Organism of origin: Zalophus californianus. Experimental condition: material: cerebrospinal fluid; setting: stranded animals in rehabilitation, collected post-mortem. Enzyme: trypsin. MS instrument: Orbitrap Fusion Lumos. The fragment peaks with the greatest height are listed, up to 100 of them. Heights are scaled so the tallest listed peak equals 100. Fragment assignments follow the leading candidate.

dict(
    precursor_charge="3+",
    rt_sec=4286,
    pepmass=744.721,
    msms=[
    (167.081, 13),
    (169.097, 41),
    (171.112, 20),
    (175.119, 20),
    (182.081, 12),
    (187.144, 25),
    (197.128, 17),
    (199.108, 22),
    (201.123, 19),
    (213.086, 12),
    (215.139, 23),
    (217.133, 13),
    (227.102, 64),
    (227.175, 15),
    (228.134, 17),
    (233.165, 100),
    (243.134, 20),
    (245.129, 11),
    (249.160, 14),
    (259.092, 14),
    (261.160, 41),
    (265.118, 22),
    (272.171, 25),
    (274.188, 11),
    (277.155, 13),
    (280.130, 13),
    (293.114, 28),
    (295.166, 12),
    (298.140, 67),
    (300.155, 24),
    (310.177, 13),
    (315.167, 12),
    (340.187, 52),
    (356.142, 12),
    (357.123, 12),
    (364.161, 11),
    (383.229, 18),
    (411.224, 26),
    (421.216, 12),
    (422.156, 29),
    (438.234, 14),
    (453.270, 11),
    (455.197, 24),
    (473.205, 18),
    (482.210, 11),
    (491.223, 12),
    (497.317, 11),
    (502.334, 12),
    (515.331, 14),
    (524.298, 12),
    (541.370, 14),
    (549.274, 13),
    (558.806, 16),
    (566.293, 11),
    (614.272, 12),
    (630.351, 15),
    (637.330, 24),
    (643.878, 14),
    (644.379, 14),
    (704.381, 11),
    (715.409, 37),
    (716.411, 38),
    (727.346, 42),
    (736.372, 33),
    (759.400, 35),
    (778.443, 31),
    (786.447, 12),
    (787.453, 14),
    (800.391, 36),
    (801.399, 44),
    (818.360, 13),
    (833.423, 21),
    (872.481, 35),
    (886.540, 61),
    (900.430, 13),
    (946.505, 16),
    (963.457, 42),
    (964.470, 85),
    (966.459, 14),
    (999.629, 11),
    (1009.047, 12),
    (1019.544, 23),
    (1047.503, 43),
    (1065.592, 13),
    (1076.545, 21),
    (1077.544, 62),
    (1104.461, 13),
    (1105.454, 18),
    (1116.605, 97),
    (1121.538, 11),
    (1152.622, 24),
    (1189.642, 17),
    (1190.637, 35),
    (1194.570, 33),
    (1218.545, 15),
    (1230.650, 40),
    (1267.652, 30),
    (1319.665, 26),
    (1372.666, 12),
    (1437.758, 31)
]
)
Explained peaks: 502.334 = y4 | 778.443 = y6 +FE | 1065.592 = y9 +TSV | 1152.622 = y10 +S | 1267.652 = y11 +D | 1437.758 = y13 +GL | 261.160 = b2 +FL | 524.298 = y9-H2O++ | 233.165 = a2
Best hit: FLYEELGLDSTSVFENLKK
Conf.: 90%
Modified residues: none
Monoisotopic mass: 2231.1362 Da
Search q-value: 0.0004
Species: Zalophus californianus